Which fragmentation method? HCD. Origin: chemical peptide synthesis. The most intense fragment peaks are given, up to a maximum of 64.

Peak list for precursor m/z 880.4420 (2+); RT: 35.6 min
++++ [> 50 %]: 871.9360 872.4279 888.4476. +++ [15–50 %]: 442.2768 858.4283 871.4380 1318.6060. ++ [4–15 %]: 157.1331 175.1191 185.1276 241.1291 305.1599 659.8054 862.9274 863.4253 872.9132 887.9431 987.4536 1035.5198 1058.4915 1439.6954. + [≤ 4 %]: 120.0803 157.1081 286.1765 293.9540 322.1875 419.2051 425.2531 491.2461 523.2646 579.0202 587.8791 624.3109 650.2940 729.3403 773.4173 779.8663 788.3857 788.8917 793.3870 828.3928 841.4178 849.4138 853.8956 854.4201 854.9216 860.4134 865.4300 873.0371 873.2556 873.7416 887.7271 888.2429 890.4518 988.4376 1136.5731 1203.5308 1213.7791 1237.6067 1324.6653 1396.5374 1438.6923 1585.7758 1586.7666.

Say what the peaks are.
175.12 y1 +R, 322.19 y2 +F, 523.26 y4 +SN, 624.31 y5 +T, 872.43 y7 +FT, 987.45 y8 +D, 1058.49 y9 +A, 1318.61 y11 +PY, 659.81 y11^2, 788.39 y13^2 +TR, 185.13 b2 +AL, 286.18 b3 +T, 442.28 b4 +R, 888.45 b8, 1035.52 b9 +F, 1136.57 b10 +T, 1237.61 b11 +T, 1324.67 b12 +S, 1438.69 b13 +N, 1585.78 b14 +F, 793.39 b14^2, 157.11 y1-H2O, 305.16 y2-NH3, 419.21 y3-NH3, 854.42 y7-H2O, 1203.53 y10-H2O, 729.34 y12-NH3^2, 779.87 y13-NH3^2, 425.25 b4-NH3, 157.13 a2, 871.44 parent-H2O^2, 871.94 parent-NH3^2, 120.08 imm F, 788.89 y13^2 isotope, 1439.70 b13 isotope, 1586.77 b14 isotope

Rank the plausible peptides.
{"ALTRPYADFTTSNFR": "99%"}

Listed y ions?
y1, y2, y4, y5, y7, y8, y9, y11 and y13.

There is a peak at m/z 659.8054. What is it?
m/z 659.8054 is y11^2: the last 11 residues (PYADFTTSNFR), charge 2+.

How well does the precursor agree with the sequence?
Calculated m/z 880.4417 implies an error of +0.3 ppm.

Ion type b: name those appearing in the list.
b2, b3, b4, b8, b9, b10, b11, b12, b13 and b14.